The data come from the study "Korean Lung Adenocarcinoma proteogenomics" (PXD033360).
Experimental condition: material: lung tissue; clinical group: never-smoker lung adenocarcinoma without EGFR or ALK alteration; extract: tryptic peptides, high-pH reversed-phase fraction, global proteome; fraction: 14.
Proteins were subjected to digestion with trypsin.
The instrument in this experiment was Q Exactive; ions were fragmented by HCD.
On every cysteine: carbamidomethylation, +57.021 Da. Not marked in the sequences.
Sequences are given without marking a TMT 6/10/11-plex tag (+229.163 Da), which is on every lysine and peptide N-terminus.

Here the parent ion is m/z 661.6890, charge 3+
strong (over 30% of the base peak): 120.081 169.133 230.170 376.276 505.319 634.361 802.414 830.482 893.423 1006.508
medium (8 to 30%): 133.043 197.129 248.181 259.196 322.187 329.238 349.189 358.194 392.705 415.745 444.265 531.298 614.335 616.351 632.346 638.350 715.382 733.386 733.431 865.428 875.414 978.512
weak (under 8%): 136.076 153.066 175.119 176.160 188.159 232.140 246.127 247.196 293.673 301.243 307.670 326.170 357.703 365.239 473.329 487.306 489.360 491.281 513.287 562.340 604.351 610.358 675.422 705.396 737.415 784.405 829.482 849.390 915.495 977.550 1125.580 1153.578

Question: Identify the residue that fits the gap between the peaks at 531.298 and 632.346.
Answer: Here the gap is 101.048, a match for threonine (T) with its residue mass of 101.048.

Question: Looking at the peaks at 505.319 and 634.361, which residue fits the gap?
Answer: Peak-to-peak difference 129.042; matches glutamate (E), residue mass 129.043.

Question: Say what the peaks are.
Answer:
  376.276 y1
  505.319 y2
  634.361 y3
  733.431 y4
  830.482 y5
  415.745 y5++
  977.550 y6
  329.238 b1
  444.265 b2
  531.298 b3
  632.346 b4
  733.386 b5
  893.423 b6
  1006.508 b7
  1153.578 b8
  487.306 y2-H2O
  616.351 y3-H2O
  513.287 b3-H2O
  614.335 b4-H2O
  715.382 b5-H2O
  875.414 b6-H2O
  301.243 a1
  604.351 a4
  705.396 a5
  865.428 a6
  978.512 a7
  1125.580 a8
  169.133 int(PV-CO)
  197.129 int(PV)
  326.170 int(PVE)
  120.081 imm(F)
  133.043 imm(C(cam))
  230.170 tag ion

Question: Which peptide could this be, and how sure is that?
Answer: VDSTTCLFPVEEK - confident

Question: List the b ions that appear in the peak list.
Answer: b1, b2, b3, b4, b5, b6, b7 and b8.

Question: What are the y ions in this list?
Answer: y1, y2, y3, y4, y5 and y6.

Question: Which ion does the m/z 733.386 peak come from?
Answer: m/z 733.386 corresponds to b5, i.e. the first 5 residues (VDSTT), charge 1+.

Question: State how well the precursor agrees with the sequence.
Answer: Using the theoretical m/z of 661.6885, one obtains an error of +0.8 ppm.